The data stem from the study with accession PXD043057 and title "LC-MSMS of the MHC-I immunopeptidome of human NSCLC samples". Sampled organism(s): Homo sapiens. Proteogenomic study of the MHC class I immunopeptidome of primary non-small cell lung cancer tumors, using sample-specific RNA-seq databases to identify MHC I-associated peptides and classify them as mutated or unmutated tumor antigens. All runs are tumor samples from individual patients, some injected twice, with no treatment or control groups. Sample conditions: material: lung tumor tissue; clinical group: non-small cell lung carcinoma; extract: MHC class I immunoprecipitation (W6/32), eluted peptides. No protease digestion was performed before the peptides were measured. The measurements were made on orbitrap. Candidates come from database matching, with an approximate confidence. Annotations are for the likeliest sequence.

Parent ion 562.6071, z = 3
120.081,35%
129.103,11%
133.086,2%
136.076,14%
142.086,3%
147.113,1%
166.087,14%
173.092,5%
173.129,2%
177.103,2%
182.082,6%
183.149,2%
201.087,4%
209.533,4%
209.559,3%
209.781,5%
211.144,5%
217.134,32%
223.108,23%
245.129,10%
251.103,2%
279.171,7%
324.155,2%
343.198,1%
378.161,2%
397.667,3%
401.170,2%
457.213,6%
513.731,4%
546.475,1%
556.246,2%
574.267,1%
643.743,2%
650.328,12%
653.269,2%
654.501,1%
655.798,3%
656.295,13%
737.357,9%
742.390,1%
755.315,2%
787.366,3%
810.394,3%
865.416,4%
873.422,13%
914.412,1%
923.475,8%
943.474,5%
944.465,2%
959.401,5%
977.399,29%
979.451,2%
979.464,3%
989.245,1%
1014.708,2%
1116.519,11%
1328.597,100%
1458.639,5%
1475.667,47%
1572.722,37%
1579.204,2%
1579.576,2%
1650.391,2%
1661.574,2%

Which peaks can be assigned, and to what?
120.081 [F immonium] | 136.076 [Y immonium] | 182.082 [y1] | 183.149 [a2] | 211.144 [b2] | 217.134 [internal PF-CO] | 245.129 [internal PF] | 650.328 [y5] | 655.798 [y11-H2O++] | 656.295 [y11-NH3++] | 737.357 [y6] | 865.416 [y7] | 979.464 [y8] | 1116.519 [y9] | 1328.597 [y11] | 1458.639 [y12-NH3] | 1475.667 [y12] | 1572.722 [y13]

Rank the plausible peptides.
IPFPDHNQSPRNTY (prob. 99%)

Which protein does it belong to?
DNA-directed RNA polymerase II subunit RPB2 (POLR2B, P30876), residues 711 to 724.